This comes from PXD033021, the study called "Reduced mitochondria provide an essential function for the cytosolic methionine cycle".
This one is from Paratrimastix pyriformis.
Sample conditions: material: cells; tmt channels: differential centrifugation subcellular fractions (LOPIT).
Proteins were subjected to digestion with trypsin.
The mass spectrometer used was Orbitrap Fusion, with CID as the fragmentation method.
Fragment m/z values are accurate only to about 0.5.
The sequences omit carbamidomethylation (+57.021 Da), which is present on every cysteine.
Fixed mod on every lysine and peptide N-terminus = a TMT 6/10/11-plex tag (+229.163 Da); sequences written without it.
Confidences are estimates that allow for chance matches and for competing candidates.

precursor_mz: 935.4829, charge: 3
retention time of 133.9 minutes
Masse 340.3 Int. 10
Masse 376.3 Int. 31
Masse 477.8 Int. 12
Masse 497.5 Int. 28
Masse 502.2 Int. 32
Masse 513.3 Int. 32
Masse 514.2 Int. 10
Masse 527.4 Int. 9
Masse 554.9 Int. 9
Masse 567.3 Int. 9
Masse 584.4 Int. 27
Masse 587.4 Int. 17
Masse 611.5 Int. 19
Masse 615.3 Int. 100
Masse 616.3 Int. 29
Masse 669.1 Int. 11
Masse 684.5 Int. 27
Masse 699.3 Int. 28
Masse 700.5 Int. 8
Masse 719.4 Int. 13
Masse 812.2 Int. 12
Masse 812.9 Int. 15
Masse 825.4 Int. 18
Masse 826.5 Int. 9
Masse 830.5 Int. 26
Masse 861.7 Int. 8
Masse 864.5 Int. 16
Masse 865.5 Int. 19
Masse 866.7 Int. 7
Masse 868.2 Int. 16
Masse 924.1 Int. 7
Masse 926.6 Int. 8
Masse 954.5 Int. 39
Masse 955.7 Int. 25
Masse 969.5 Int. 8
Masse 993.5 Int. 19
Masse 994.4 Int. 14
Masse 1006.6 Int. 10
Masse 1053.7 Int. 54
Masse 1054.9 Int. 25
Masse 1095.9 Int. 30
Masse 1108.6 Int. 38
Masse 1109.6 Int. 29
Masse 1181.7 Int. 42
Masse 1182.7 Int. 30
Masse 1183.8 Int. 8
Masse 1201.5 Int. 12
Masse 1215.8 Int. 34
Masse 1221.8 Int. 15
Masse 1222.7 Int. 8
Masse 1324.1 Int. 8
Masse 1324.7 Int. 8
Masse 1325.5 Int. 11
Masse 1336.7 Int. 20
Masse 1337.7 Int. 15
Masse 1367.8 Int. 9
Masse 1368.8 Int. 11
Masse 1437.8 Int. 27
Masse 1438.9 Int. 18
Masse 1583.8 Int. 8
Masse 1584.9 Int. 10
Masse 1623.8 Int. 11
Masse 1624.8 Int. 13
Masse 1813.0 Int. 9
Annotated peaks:
ion	m/z
b4	615.3
b8 or b16^2	1053.7
b9	1181.7
b7	954.5
y7	1108.6
y2	513.3
b3	502.2
y1	376.3
b9 M+1	1182.7
y16^2	1095.9
b4 M+1	616.3
y7 M+1	1109.6
y6^2	497.5
y4	699.3
b10^2	684.5
y3	584.4
y10	1437.8
y5	830.5
b7 M+1	955.7
y9	1336.7
y8^2	611.5
y6	993.5
y10 M+1	1438.9
b6	825.4
a4	587.4
y9 M+1	1337.7
y8	1221.8
y6 M+1	994.4
y11 M+1	1624.8
y10^2	719.4
b7^2	477.8
y9^2	669.1
y11	1623.8
y2 M+1	514.2
b12 M+1	1584.9
b8^2	527.4
b10	1367.8
y7^2	554.9
b6 M+1	826.5
y3-NH3	567.3
b12	1583.8
y8 M+1	1222.7
y4 M+1	700.5
Interpretation: SANIPLEVQWTDIDYMDAHK [very high]
Mods: only the fixed ones
Monoisotopic mass: 2803.4257 Da
Bonds covered: 16 of 19